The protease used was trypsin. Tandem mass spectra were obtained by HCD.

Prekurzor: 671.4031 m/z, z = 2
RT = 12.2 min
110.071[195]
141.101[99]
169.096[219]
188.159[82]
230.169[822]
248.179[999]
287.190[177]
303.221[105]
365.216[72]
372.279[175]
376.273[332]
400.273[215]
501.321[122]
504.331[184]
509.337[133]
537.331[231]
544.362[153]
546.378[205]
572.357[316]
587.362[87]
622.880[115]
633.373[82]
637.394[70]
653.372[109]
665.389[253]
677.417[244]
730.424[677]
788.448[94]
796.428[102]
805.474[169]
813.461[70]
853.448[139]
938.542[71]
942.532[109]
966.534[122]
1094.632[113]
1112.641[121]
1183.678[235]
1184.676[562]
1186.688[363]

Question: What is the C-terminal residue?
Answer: Lysine, symbol K.

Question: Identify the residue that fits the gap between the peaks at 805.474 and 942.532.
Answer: Peak-to-peak difference 137.058; matches histidine (H), residue mass 137.059.

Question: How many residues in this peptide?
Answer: It contains 8 residues.

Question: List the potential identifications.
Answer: (tmt)-GLHQMGIK(tmt) (0.99)

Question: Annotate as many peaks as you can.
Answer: 110.071 is immonium H, 230.169 is intact tag, 287.190 is b1, 372.279 is a2, 376.273 is y1, 400.273 is b2, 509.337 is a3, 537.331 is b3, 546.378 is y3, 637.394 is a4, 665.389 is b4, 677.417 is y4, 788.448 is y5-17, 796.428 is b5, 805.474 is y5, 853.448 is b6, 938.542 is a7, 942.532 is y6, 966.534 is b7

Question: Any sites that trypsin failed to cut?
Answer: None were missed.